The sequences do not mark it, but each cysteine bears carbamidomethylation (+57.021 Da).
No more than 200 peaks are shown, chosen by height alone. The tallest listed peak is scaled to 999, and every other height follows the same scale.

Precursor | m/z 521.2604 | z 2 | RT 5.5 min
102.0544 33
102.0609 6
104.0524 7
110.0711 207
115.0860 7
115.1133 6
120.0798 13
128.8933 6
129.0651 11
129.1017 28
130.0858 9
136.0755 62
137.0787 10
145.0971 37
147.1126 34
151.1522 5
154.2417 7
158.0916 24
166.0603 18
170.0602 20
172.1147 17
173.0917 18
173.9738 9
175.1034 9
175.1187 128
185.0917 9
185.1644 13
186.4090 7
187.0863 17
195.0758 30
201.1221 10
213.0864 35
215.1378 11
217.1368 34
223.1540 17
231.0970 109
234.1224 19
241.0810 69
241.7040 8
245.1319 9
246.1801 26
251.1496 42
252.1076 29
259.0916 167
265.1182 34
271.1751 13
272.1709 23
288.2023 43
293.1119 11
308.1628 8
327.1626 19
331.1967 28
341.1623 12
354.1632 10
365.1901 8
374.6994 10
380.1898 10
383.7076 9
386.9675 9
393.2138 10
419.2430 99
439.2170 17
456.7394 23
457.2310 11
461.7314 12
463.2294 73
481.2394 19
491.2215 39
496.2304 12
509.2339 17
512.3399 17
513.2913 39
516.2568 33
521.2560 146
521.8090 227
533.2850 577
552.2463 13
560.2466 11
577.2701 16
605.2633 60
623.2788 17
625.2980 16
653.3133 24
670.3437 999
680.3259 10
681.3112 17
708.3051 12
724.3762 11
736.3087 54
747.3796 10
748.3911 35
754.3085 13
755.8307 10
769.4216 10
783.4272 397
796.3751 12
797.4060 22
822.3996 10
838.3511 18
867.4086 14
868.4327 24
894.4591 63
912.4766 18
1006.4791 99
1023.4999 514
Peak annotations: y1 175.1187, y2 288.2023, y3 419.2430, y4 533.2850, y5 670.3437, y6 783.4272, y7 912.4766, y7(2+) 456.7394, b2 259.0916, b4 509.2339, b5 623.2788, b7 867.4086, y1-17 158.0916, y2-17 271.1751, y4-17 516.2568, y5-17 653.3133, y5-17(2+) 327.1626, y6-17(2+) 383.7076, y7-18 894.4591, b2-18 241.0810, b3-18 354.1632, b4-18 491.2215, b5-18 605.2633, b6-18 736.3087, a1 102.0544, a2 231.0970, a4 481.2394, prec(2+) 521.2560, internal-ML-28 217.1368, internal-LH-28 223.1540, internal-ML 245.1319, internal-LH 251.1496, internal-HN 252.1076, internal-LHN 365.1901, internal-ELH 380.1898, internal-LHNM 496.2304, imm(M) 104.0524, imm(H) 110.0711
Peptide candidates:
1. EELHNMLR (prob. 99%)
Mods: none
Calculated monoisotopic mass: 1040.5073 Da
Error: -1.0 ppm
Share of listed intensity explained: 65%
Bonds covered: 7 of 7
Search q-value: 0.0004

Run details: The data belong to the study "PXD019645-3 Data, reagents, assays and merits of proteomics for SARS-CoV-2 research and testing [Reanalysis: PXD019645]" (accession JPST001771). Sample details: material: cells. Enzymatic digestion was performed using trypsin. Spectrometer: Orbitrap Fusion Lumos.